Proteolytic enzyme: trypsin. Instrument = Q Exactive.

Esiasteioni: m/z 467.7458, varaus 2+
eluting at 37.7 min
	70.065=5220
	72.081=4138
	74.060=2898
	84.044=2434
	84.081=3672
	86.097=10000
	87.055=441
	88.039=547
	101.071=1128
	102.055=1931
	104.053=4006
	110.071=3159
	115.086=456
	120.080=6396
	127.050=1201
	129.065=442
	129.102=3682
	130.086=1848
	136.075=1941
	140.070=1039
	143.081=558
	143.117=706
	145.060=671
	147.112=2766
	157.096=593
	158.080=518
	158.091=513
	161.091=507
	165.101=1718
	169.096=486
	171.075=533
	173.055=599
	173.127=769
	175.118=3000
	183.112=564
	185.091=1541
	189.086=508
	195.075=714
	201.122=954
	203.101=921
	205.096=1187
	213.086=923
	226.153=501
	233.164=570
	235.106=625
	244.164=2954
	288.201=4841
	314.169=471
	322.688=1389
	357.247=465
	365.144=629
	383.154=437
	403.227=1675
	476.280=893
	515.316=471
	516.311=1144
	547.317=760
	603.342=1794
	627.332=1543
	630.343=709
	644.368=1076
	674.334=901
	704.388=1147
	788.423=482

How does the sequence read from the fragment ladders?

The precursor's neutral mass is 933.477 Da, given m/z 467.7458 and charge 2+.

The y ladder begins at 19.018 (water plus a proton) and is read from the C-terminus:
y1 175.118: +156.100 = R
y2 288.201: +113.083 = L/I
y3 403.227: +115.026 = D
y4 516.311: +113.084 = L/I
y5 603.342: +87.031 = S
y6 704.388: +101.046 = T
Last y ion to whole peptide (MH+): 230.10 = a mass that would fit E + T, or M + V

Reading, N- to C-terminus: (230.10 Da)TSLDLR (unresolved stretches are given as masses). L = Leu or Ile.

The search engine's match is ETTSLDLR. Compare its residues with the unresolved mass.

230.10 Da is ET, whose residues add up to 230.090.
Calculated mass 933.477 Da; observed 933.477 Da.

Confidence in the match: 0.99
Annotated peaks:
74.060: immonium T
84.044: immonium E-H2O
86.097: immonium L/I
88.039: immonium D
102.055: a1
158.091: y1-NH3
175.118: y1
203.101: a2
213.086: b2-H2O
288.201: y2
403.227: y3
516.311: y4
603.342: y5
704.388: y6